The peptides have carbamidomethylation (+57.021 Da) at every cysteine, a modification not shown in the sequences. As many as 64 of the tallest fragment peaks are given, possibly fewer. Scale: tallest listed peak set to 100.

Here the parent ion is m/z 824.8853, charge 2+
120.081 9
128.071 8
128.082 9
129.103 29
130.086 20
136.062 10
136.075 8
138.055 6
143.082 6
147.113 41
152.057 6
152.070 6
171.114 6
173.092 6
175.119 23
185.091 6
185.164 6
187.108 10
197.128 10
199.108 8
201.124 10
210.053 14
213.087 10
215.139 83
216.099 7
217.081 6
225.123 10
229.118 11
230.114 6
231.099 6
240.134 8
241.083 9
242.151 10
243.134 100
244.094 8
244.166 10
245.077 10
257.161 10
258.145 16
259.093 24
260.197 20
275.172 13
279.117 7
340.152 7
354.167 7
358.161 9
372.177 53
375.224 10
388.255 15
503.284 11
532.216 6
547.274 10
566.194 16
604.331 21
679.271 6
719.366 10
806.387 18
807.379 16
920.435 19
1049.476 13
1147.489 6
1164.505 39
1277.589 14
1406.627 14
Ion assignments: 243.134 [b2], 215.139 [a2], 372.177 [b3], 147.113 [y1], 1164.505 [y10], 129.103 [y1-H2O], 259.093 [int EE], 604.331 [y5], 130.086 [y1-NH3], 920.435 [y8], 806.387 [y7], 258.145 [y2-NH3], 388.255 [y3], 1277.589 [y11], 1406.627 [y12], 1049.476 [y9], 275.172 [y2], 503.284 [y4], 229.118 [int LD], 719.366 [y6], 242.151 [int LQ], 245.077 [int DE], 201.124 [int LD-CO], 257.161 [y2-H2O], 225.123 [b2-H2O], 241.083 [int EE-H2O], 358.161 [int ELD], 244.094 [int EN], 340.152 [int ELD-H2O], 354.167 [b3-H2O], 216.099 [int EN-CO], 217.081 [int DT], 231.099 [int EE-CO]
Top candidate: IEELDENSDTDLQK
P(correct): 0.99
Molecular formula: C67H109N17O31 | Calculated monoisotopic mass: 1647.7475 Da | Precursor mass error: +5.2 ppm | Matched intensity: 70% | Bond coverage: 12 of 13 | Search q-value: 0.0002 | Protein match: Uncharacterized protein T19C3.4 (T19C3.4, Q10010) | Position in protein: 173-186 | Species: Caenorhabditis elegans | Order not shown by the fragments: I1-E2

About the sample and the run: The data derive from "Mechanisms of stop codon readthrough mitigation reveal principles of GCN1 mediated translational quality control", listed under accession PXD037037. The study covers Caenorhabditis elegans and Homo sapiens. Proteins were subjected to digestion with trypsin. The fragmentation method was HCD, and the measurements were made on Q Exactive HF.